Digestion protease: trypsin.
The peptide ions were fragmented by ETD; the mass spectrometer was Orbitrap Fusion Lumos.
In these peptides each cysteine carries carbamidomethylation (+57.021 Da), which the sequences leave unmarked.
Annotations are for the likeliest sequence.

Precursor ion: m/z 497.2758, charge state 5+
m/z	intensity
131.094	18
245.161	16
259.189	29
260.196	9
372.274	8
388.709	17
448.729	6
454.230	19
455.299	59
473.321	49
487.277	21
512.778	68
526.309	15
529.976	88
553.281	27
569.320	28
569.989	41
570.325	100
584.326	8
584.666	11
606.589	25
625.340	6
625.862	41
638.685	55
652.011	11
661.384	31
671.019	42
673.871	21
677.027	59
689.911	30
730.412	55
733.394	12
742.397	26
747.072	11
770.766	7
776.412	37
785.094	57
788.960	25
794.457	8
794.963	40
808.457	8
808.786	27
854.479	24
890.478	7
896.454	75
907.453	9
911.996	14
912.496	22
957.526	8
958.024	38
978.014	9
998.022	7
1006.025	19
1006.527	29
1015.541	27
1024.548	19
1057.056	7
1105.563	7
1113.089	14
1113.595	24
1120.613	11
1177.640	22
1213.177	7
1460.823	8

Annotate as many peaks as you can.
131.094 -> z1; 245.161 -> c2; 259.189 -> z2; 260.196 -> z2+H; 372.274 -> z3; 388.709 -> z7^2+; 454.230 -> z8^2+; 455.299 -> c4; 473.321 -> z4; 487.277 -> z13^3+; 512.778 -> c8^2+; 526.309 -> c13^3+; 529.976 -> z14^3+; 553.281 -> z10^2+; 569.320 -> c9^2+; 569.989 -> c14^3+; 570.325 -> c5; 584.326 -> z15^3+; 584.666 -> z15^3+ isotope; 625.862 -> c10^2+; 638.685 -> z16^3+; 652.011 -> c16^3+; 661.384 -> z6; 671.019 -> c17^3+; 673.871 -> z12^2+; 677.027 -> z17^3+; 689.911 -> c11^2+; 730.412 -> z13^2+; 733.394 -> c6; 742.397 -> c19^3+; 747.072 -> z19^3+; 776.412 -> z7; 785.094 -> c20^3+; 788.960 -> c13^2+; 794.457 -> z14^2+; 854.479 -> c14^2+; 896.454 -> c7; 907.453 -> z8; 911.996 -> c15^2+; 912.496 -> c15^2+ isotope; 957.526 -> z16^2+; 1006.025 -> c17^2+; 1006.527 -> c17^2+ isotope; 1024.548 -> c8; 1105.563 -> z10; 1113.089 -> c19^2+; 1113.595 -> c19^2+ isotope; 1460.823 -> z13+H

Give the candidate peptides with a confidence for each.
LNLPDYYKIIKTPMDMGTIKK
Match confidence: 99%
Could also be: nothing close

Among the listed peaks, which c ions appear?
c2, c4, c5, c6, c7, c8, c9, c10, c11, c13, c14, c15, c16, c17, c19 and c20.